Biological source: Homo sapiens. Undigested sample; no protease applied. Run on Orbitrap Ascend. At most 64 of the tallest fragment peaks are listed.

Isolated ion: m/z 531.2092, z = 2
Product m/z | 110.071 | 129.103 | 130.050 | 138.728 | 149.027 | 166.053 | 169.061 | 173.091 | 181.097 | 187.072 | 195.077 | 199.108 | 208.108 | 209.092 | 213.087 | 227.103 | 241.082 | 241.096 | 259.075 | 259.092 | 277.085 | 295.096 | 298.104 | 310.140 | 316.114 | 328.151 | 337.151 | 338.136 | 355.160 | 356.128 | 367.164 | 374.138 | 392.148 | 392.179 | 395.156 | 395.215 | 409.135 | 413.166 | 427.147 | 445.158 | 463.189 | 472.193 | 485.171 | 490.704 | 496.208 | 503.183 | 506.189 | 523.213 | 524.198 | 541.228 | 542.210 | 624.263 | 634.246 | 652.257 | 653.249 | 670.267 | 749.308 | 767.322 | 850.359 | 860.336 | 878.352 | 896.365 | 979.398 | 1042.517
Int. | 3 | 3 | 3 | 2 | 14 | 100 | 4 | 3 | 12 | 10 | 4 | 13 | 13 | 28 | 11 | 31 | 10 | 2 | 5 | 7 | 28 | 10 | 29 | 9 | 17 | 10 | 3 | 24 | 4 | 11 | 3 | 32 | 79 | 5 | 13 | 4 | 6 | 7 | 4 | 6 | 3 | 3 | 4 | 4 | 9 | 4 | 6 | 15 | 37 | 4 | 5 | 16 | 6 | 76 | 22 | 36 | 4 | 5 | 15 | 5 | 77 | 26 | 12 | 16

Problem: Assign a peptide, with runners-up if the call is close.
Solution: {"QPEGEEPEM(ox)": "confident"}

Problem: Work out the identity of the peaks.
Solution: 166.053: y1+, 295.096: y2+, 392.148: y3+, 355.160: b3+, 541.228: b5+, 670.267: b6+, 767.322: b7+, 896.365: b8+, 277.085: y2-H2O+, 328.151: y3-CH4SO+, 374.138: y3-H2O+, 503.183: y4-H2O+, 208.108: b2-H2O+, 209.092: b2-NH3+, 337.151: b3-H2O+, 338.136: b3-NH3+, 395.156: b4-NH3+, 523.213: b5-H2O+, 524.198: b5-NH3+, 652.257: b6-H2O+, 749.308: b7-H2O+, 878.352: b8-H2O+, 169.061: int. EG-H2O, 187.072: int. EG, 199.108: int. PE-CO, 227.103: int. PE, 241.082: int. EE-H2O, 259.092: int. EE, 298.104: int. EGE-H2O, 316.114: int. EGE, 413.166: int. PEGE, 445.158: int. EGEE, 542.210: int. PEGEE